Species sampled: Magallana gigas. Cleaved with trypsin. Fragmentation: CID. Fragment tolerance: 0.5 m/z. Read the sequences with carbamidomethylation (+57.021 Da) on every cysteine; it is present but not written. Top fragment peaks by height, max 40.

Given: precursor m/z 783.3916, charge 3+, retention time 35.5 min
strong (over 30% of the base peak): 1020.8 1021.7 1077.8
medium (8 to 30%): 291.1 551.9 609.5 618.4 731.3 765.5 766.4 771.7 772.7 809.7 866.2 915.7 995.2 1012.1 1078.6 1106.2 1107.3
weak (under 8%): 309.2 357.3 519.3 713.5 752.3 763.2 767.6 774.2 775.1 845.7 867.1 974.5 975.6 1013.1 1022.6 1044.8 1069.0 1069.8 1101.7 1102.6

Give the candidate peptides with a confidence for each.
HGNPIVLGNNDDKETQQQVNK
Estimated confidence: confident, 99%

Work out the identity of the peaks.
| m/z | ion |
|---|---|
| 974.5 | y8 |
| 1102.6 | y9 |
| 551.9 | y9^2 |
| 609.5 | y10^2 |
| 809.7 | y14^2 |
| 866.2 | y15^2 |
| 915.7 | y16^2 |
| 1020.8 | y18^2 |
| 1077.8 | y19^2 |
| 1106.2 | y20^2 |
| 309.2 | b3 |
| 519.3 | b5 |
| 618.4 | b6 |
| 731.3 | b7 |
| 752.3 | b14^2 |
| 995.2 | b18^2 |
| 1044.8 | b19^2 |
| 1101.7 | b20^2 |
| 291.1 | b3-H2O |
| 713.5 | b7-H2O |

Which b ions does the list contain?
b3, b5, b6, b7, b14, b18, b19 and b20.